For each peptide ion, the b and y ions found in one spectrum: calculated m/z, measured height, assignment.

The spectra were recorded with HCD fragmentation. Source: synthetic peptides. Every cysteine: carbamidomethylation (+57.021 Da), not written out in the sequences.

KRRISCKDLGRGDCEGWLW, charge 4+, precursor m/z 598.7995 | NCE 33
205.097 999 y(1)
221.156 14 b(3)++
285.203 7 b(2)
318.181 209 y(2)
441.304 6 b(3)
457.598 8 b(11)+++
465.277 36 b(7)++
504.261 5 y(3)
514.948 105 b(13)+++
522.790 220 b(8)++
568.291 25 b(14)+++
579.332 8 b(9)++
611.305 127 b(15)+++
630.312 562 b(16)+++
685.893 13 b(11)++
692.339 824 b(17)+++
730.034 336 b(18)+++
771.918 41 b(13)++
944.965 140 b(16)++
1038.005 97 b(17)++
1044.573 13 b(8)

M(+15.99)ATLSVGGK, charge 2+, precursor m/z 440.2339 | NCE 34
147.113 198 y(1)
204.134 268 y(2)
219.080 556 b(2)
224.132 8 y(5)++
261.156 999 y(3)
280.674 12 y(6)++
320.127 77 b(3)
331.198 6 y(7)++
360.224 348 y(4)
433.212 2 b(4)
447.256 583 y(5)
520.244 18 b(5)
560.340 272 y(6)
661.388 323 y(7)
732.425 113 y(8)

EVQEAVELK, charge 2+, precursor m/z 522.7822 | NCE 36
147.113 503 y(1)
229.118 360 b(2)
260.197 999 y(2)
280.176 6 y(5)++
357.177 54 b(3)
389.239 506 y(3)
486.219 18 b(4)
488.308 374 y(4)
557.257 85 b(5)
559.345 566 y(5)
688.388 434 y(6)
816.446 184 y(7)
915.515 7 y(8)

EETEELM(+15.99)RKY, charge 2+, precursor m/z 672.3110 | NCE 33
182.081 122 y(1)
259.092 999 b(2)
310.176 150 y(2)
360.140 467 b(3)
428.223 92 y(6)++
466.277 463 y(3)
489.183 115 b(4)
492.745 113 y(7)++
543.268 914 y(8)++
581.774 289 b(9)++
607.790 262 y(9)++
613.313 472 y(4)
726.397 579 y(5)
855.439 598 y(6)
984.482 514 y(7)
1085.530 633 y(8)

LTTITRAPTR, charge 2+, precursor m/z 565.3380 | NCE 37
175.119 999 y(1)
215.139 354 b(2)
276.167 25 y(2)
300.682 23 y(5)++
316.187 91 b(3)
351.206 63 y(6)++
373.219 159 y(3)
407.748 57 y(7)++
444.257 281 y(4)
458.272 180 y(8)++
508.796 186 y(9)++
600.358 30 y(5)
686.420 120 b(6)
701.405 58 y(6)
757.457 50 b(7)
915.537 61 y(8)
955.557 204 b(9)
1016.585 30 y(9)

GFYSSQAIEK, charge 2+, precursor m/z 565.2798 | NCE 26
147.113 70 y(1)
205.097 314 b(2)
276.155 100 y(2)
338.187 8 y(6)++
368.160 118 b(3)
381.703 5 y(7)++
389.239 57 y(3)
455.193 42 b(4)
460.277 84 y(4)
463.235 356 y(8)++
536.769 13 y(9)++
588.335 85 y(5)
675.367 403 y(6)
741.320 11 b(7)
762.399 999 y(7)
854.404 13 b(8)
925.463 821 y(8)
983.447 5 b(9)